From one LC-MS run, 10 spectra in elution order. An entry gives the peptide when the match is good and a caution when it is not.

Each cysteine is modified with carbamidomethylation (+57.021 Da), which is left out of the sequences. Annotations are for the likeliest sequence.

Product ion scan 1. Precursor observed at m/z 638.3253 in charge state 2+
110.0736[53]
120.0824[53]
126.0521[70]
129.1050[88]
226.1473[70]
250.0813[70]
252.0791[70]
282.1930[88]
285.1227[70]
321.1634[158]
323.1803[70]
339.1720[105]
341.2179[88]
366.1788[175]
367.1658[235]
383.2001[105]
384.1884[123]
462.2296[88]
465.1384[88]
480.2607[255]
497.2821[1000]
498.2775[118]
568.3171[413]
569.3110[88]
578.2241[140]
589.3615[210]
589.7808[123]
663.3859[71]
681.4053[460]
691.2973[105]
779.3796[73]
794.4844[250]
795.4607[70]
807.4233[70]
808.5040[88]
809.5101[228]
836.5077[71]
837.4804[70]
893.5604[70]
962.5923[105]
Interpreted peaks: y4 at 497.2821 | y5 +A at 568.3171 | y6 +L at 681.4053 | y7 +L at 794.4844 | y8 +V at 893.5604 | b7 at 779.3796 | y3-17 at 383.2001 | y4-17 at 480.2607 | y9-98 at 962.5923 | b3-98 at 285.1227 | b4-98 at 384.1884 | b4-17 at 465.1384 | b5-17 at 578.2241 | b6-17 at 691.2973
Sequence: QSS(ph)VLLAPPQR - likely, 70%; or QS(ph)SVLLAPPQR - unlikely, 25%
The site of the modification is ambiguous.

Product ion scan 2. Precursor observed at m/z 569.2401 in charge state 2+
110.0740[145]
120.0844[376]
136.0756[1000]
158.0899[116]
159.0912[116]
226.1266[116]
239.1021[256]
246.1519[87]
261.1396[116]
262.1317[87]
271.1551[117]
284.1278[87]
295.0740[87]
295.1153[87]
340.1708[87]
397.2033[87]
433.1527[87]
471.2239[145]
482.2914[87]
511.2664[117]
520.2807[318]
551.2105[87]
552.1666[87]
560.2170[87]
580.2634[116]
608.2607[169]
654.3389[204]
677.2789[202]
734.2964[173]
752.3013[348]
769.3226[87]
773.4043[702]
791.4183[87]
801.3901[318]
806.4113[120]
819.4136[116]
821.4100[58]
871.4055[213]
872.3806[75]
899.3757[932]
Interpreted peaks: y2 +YG at 239.1021 | b2 +RN at 271.1551 | b5 +S(ph)GL at 608.2607 | b7 +SG at 752.3013 | b8 +F at 899.3757 | b3-98 at 340.1708 | b6-18 at 677.2789 | b7-98 at 654.3389 | b7-18 at 734.2964 | b8-98 at 801.3901 | a5 at 580.2634 | imm(Y) at 136.0756
Sequence: RNS(ph)GLSGFYG - confident, 98%
Mods: phosphorylation on S3 | Monoisotopic mass: 1136.4652 Da | Bond coverage: 4 of 9 | Stretches of unproven order: R1-N2, S3-L5, S6-G7, Y9-G10

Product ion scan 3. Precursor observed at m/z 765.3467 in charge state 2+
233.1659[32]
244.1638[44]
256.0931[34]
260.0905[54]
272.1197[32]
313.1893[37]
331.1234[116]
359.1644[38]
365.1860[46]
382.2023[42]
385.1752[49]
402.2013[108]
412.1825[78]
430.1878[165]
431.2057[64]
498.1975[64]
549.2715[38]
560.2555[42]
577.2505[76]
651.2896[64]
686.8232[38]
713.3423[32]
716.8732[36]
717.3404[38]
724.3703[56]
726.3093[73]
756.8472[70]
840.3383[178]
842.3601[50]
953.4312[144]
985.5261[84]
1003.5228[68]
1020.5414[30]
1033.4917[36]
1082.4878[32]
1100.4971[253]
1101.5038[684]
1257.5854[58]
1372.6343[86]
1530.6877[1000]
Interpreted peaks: y2 +PK at 244.1638 | y4 +SS(ph) at 498.1975 | y6 +EV at 726.3093 | y7 +N at 840.3383 | y8 +L at 953.4312 | y9 +F at 1100.4971 | b4 at 331.1234 | b5 +V at 430.1878 | b6 +F at 577.2505 | y3-98 at 313.1893 | y9-18 at 1082.4878 | b3-18 at 256.0931 | b5-18 at 412.1825 | b11-18 at 1101.5038 | precursor-17^2 at 756.8472
Sequence: ASDGVFLNEVSS(ph)PK - probable, 85%; or ASDGVFLNEVS(ph)SPK - unlikely, 10%
The site of the modification is ambiguous.
Mods: phosphorylation on S12 | Monoisotopic mass: 1528.6811 Da | Bond coverage: 7 of 13 | Stretches of unproven order: A1-G4, E9-V10, S11-S12, P13-K14

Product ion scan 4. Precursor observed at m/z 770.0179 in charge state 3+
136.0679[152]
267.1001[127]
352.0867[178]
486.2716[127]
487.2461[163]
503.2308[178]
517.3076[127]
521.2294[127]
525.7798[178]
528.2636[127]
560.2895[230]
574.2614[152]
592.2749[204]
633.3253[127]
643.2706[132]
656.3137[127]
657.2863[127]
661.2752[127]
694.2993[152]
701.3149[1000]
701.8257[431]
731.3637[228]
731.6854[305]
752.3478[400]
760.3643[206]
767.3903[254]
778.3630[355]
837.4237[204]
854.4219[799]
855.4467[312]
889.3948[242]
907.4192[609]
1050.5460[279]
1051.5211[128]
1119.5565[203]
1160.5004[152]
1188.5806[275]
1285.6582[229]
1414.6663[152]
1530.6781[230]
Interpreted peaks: y5 at 517.3076 | y7 +SY at 767.3903 | y8 +S at 854.4219 | y10 +PV at 1050.5460 | y10^2 at 525.7798 | y13^2 +PSS(ph) at 701.3149 | y14 +E at 1530.6781 | b6 at 521.2294 | b7 +A at 592.2749 | b9 +SV at 778.3630 | b10 +E at 907.4192 | y11-98 at 1119.5565 | y11-98^2 at 560.2895 | b6-18 at 503.2308 | b7-18 at 574.2614 | b9-18 at 760.3643 | b10-18 at 889.3948 | b13-98 at 1160.5004
Sequence: FGASSAASVEPSS(ph)PVSSYADALK - probable, 85%; or another sequence or form - unlikely, 15%
Mods: phosphorylation on S13 | Monoisotopic mass: 2307.0308 Da | Bond coverage: 8 of 22 | Stretches of unproven order: F1-A6, S8-V9, P11-S13, P14-V15, S17-Y18, A19-K23

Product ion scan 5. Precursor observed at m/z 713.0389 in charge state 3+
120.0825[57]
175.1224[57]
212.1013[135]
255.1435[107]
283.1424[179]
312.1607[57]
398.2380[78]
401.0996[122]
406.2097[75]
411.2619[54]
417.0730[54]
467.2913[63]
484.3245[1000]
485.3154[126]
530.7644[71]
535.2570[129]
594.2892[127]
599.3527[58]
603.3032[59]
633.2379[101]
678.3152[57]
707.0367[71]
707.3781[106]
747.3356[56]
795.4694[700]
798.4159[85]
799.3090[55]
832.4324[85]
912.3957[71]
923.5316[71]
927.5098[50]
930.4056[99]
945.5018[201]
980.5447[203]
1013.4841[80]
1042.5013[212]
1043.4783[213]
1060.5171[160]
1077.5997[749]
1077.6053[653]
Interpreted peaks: y1 +R at 175.1224 | y4 +PLV at 484.3245 | y5 +D at 599.3527 | y7 +PV at 795.4694 | y7^2 at 398.2380 | y9 +GA at 923.5316 | y10 +G at 980.5447 | y11 +P at 1077.6053 | b9 at 1060.5171 | b9^2 at 530.7644 | y4-17 at 467.2913 | b5-17 at 633.2379 | b8-17 at 930.4056 | b9-18 at 1042.5013 | b9-17 at 1043.4783 | precursor-18^3 at 707.0367 | precursor-17^3 at 707.3781 | internal PGG at 212.1013 | internal PGGA at 283.1424 | internal PSLI at 411.2619
Sequence: QPS(ph)KEPSLIPGGAPVDPLVR - possible, 50%; or QPSKEPS(ph)LIPGGAPVDPLVR - unlikely, 35%
The site of the modification is ambiguous.

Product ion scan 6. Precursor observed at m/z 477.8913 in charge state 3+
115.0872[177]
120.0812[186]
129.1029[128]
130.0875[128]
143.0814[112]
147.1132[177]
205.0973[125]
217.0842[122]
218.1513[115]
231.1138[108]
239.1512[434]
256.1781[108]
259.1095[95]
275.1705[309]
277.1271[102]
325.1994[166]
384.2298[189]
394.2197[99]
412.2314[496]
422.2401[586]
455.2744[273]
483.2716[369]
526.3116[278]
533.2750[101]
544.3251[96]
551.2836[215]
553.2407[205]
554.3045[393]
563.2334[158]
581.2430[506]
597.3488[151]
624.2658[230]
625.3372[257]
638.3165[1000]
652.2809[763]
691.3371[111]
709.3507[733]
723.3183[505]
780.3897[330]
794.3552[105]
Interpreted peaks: y1 +K at 147.1132 | y2 +A at 218.1513 | y3 +G at 275.1705 | y4 +F at 422.2401 | y5 +E at 551.2836 | y6 +S at 638.3165 | y7 +A at 709.3507 | y8 +A at 780.3897 | b2 +VR at 256.1781 | b5 +S(ph)SA at 581.2430 | b6 +A at 652.2809 | b7 +A at 723.3183 | b8 +A at 794.3552 | y1-18 at 129.1029 | y1-17 at 130.0875 | y5-18 at 533.2750 | y7-18 at 691.3371 | b2-17 at 239.1512 | b3-98 at 325.1994 | b4-98 at 412.2314 | b5-98 at 483.2716 | b5-18 at 563.2334 | b6-98 at 554.3045 | b7-98 at 625.3372 | internal AA-28 at 115.0872 | internal AA at 143.0814 | internal FG at 205.0973 | internal SE at 217.0842 | imm(F) at 120.0812
Sequence: VRS(ph)SAAAASEFGAK - probable, 90%; or VRSS(ph)AAAASEFGAK - unlikely, 10%
The site of the modification is ambiguous.
Mods: phosphorylation on S3 | Monoisotopic mass: 1430.6555 Da | Bond coverage: 10 of 13 | Stretches of unproven order: V1-R2, S3-A5

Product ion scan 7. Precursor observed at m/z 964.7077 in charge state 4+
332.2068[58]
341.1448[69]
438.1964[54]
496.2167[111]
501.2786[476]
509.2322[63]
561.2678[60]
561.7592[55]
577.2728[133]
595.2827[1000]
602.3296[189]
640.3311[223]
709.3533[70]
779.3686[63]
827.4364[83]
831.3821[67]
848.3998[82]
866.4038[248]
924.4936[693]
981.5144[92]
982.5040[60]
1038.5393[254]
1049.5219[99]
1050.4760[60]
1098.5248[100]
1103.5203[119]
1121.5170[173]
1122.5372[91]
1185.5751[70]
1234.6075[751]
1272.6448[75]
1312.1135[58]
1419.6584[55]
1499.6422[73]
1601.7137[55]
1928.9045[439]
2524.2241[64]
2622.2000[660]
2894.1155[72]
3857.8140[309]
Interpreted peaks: y4 at 501.2786 | y5 +T at 602.3296 | y7 +PQ at 827.4364 | y8 +P at 924.4936 | y9 +G at 981.5144 | y10 +G at 1038.5393 | y12 +SF at 1272.6448 | y25 at 2622.2000 | b5 at 496.2167 | b6 +V at 595.2827 | b8 +PS at 779.3686 | b9 +S at 866.4038 | b11 +PS at 1050.4760 | b12 +A at 1121.5170 | b12^2 at 561.2678 | b13 +L at 1234.6075 | y21-17^2 at 1049.5219 | y25-98 at 2524.2241 | b6-18 at 577.2728 | b9-18 at 848.3998 | b12-18 at 1103.5203 | internal PDQ at 341.1448
Sequence: HSAEAVPSSPSALPDQS(ph)PALGGVNSFSFGGPPQTPQTR - possible, 55%; or HSAEAVPSSPSALPDQSPALGGVNS(ph)FSFGGPPQTPQTR - unlikely, 25%; or HSAEAVPSSPSALPDQSPALGGVNSFS(ph)FGGPPQTPQTR - unlikely, 10%
The site of the modification is ambiguous.

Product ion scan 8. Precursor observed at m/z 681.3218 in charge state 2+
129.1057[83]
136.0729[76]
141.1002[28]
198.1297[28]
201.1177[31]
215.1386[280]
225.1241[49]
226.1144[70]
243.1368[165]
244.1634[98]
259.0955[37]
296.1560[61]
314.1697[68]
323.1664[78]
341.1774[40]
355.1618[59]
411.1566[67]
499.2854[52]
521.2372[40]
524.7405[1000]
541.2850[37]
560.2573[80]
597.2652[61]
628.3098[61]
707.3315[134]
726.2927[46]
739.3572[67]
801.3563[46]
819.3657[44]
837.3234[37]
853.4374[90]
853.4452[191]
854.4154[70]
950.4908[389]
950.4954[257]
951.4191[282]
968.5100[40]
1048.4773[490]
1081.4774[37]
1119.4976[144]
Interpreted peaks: y2 +PK at 244.1634 | y3 +S(ph) at 411.1566 | y5 +SV at 597.2652 | y6 +E at 726.2927 | y8 +PQ at 951.4191 | y9 +P at 1048.4773 | y9^2 at 524.7405 | y10 +A at 1119.4976 | y10^2 at 560.2573 | b2 +EL at 243.1368 | b3 +A at 314.1697 | y5-98 at 499.2854 | y7-17 at 837.3234 | y8-98 at 853.4452 | y9-98 at 950.4954 | b2-18 at 225.1241 | b3-18 at 296.1560 | a2 at 215.1386 | internal PQE at 355.1618
Sequence: ELAPPQESVS(ph)PK - probable, 95%
Mods: phosphorylation on S10 | Monoisotopic mass: 1360.6276 Da | Bond coverage: 7 of 11 | Stretches of unproven order: E1-L2, P5-Q6, S8-V9, P11-K12

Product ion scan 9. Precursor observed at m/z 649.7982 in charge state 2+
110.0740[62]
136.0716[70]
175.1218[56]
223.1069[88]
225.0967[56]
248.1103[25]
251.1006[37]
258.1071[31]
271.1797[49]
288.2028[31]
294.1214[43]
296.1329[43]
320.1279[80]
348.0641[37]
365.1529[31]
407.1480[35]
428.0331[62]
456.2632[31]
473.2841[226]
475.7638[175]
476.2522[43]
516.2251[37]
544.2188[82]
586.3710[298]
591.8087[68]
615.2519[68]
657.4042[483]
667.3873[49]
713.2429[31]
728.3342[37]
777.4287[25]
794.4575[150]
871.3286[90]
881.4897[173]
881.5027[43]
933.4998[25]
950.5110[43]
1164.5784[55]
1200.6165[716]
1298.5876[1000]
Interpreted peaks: y1 +R at 175.1218 | y2 +L at 288.2028 | y4 +GQ at 473.2841 | y5 +L at 586.3710 | y6 +A at 657.4042 | y7 +H at 794.4575 | y8 +S at 881.4897 | b2 +SY at 251.1006 | b6 at 713.2429 | y2-17 at 271.1797 | y4-17 at 456.2632 | y7-17 at 777.4287 | y9-98 at 950.5110 | y9-98^2 at 475.7638 | b3-98 at 320.1279 | b4-98 at 407.1480 | b5-98 at 544.2188 | b6-98 at 615.2519 | b7-98 at 728.3342 | a2 at 223.1069 | precursor at 1298.5876 | internal SH at 225.0967 | internal SHA at 296.1329 | imm(H) at 110.0740
Sequence: SYS(ph)SHALGQLR - confident, 98%
Mods: phosphorylation on S3 | Monoisotopic mass: 1297.5816 Da | Bond coverage: 8 of 10 | Stretches of unproven order: S1-Y2, G8-Q9

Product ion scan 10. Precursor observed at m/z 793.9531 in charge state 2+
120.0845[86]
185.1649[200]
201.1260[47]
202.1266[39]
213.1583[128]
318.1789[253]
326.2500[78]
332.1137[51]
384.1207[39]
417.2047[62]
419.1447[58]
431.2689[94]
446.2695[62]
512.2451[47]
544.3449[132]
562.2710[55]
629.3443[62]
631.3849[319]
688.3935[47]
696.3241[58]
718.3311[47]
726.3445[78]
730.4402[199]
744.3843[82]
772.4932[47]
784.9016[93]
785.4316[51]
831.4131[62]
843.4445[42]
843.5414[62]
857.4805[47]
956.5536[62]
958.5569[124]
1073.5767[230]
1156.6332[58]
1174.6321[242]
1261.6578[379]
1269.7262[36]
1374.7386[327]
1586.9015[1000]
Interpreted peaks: y3 +GNK at 318.1789 | y4 +I at 431.2689 | y5 +L at 544.3449 | y6 +S at 631.3849 | y7 +V at 730.4402 | y8 +I at 843.5414 | y9 +D at 958.5569 | y10 +D at 1073.5767 | y11 +T at 1174.6321 | y12 +S at 1261.6578 | y13 +L at 1374.7386 | b2 +VI at 213.1583 | b3 +L at 326.2500 | b6 +STD at 629.3443 | b7 +D at 744.3843 | b11 at 1156.6332 | b12 +I at 1269.7262 | a2 at 185.1649 | precursor-17^2 at 785.4316 | precursor at 1586.9015
Sequence: VILSTDDIVSLIGNK - confident, 99%
Mods: none | Monoisotopic mass: 1585.8927 Da | Bond coverage: 11 of 14 | Stretches of unproven order: V1-I2, G13-K15

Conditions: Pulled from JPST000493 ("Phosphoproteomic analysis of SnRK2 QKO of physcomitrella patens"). Sample conditions: organism: Physcomitrella patens. Proteolysis was carried out with trypsin. The mass spectrometer used for acquisition was TripleTOF 5600.